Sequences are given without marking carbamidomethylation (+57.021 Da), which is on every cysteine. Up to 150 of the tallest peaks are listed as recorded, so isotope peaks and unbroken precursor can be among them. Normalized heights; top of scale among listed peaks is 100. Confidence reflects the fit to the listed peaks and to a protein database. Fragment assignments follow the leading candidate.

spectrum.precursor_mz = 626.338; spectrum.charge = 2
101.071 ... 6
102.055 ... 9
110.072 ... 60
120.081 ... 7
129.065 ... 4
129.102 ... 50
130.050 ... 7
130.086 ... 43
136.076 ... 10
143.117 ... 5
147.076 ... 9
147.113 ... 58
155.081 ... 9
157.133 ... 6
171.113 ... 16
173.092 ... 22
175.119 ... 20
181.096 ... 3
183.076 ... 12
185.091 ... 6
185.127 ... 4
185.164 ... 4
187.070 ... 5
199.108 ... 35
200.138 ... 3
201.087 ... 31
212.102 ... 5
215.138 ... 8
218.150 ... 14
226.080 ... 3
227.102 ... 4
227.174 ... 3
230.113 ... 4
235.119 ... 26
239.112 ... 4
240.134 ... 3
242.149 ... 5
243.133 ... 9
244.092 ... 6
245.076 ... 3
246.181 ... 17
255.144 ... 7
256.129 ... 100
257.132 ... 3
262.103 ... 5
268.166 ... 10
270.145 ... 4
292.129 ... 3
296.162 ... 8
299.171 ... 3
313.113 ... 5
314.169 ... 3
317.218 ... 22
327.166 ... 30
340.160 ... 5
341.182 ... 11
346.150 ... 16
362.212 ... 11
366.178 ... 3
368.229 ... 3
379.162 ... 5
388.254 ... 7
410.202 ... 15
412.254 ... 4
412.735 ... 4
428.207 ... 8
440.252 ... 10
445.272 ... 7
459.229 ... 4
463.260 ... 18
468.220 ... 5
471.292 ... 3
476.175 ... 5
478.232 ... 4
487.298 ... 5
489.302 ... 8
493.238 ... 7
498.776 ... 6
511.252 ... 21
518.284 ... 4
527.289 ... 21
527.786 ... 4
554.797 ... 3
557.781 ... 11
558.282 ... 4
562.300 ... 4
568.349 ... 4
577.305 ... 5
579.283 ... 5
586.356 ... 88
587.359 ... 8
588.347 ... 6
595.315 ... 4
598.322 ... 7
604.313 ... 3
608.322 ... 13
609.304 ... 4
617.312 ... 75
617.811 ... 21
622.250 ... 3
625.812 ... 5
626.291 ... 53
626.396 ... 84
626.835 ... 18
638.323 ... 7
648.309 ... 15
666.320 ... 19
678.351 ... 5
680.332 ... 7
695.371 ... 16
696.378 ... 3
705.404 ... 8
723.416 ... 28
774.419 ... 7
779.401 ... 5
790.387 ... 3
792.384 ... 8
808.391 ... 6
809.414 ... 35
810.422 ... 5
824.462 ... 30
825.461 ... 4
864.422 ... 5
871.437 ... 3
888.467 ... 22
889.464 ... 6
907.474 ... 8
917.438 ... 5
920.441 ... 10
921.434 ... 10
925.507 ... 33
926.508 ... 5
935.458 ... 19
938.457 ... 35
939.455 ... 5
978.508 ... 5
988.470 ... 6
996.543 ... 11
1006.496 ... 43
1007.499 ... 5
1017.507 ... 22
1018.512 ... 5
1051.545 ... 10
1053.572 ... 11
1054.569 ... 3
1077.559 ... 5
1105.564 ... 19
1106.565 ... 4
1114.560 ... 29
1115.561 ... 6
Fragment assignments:
  147.113 y1
  246.181 y2
  317.218 y3
  388.254 y4
  489.302 y5
  586.356 y6
  723.416 y7
  362.212 y7(2+)
  824.462 y8
  412.735 y8(2+)
  925.507 y9
  463.260 y9(2+)
  996.543 y10
  498.776 y10(2+)
  1053.572 y11
  527.289 y11(2+)
  199.108 b2
  256.129 b3
  327.166 b4
  666.320 b7
  864.422 b9
  935.458 b10
  1006.496 b11
  1105.564 b12
  129.102 y1-18
  130.086 y1-17
  471.292 y5-18
  568.349 y6-18
  705.404 y7-18
  518.284 y11-18(2+)
  181.096 b2-18
  410.202 b5-18
  511.252 b6-18
  648.309 b7-18
  917.438 b10-18
  459.229 b10-18(2+)
  171.113 a2
  299.171 a4
  638.323 a7
  101.071 int GA-28
  129.065 int GA
  155.081 int AT-18
  173.092 int AT
  212.102 int GAT-18
  230.113 int GAT
  235.119 int HP
  239.112 int TH
  242.149 int LGA
  270.145 int PTA
  340.160 int TTH
  341.182 int PTAA
  440.252 int PTAAV
  110.072 imm H
  257.132 b3 13C
  527.786 y11(2+) 13C
  587.359 y6 13C
  825.461 y8 13C
  926.508 y9 13C
  1007.499 b11 13C
  1054.569 y11 13C
  1106.565 b12 13C
Proposed peptide: (fo)-GLGATTHPTAAVK (confidence 0.80)
Neutral mass: 1250.661 Da

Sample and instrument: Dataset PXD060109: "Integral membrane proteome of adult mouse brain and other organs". Origin (species): Mus musculus. Conditions of this sample: genotype: wild type; material: heart; extract: integral membrane fraction (carbonate-extracted); time: adult. Peptides were produced with trypsin as the protease.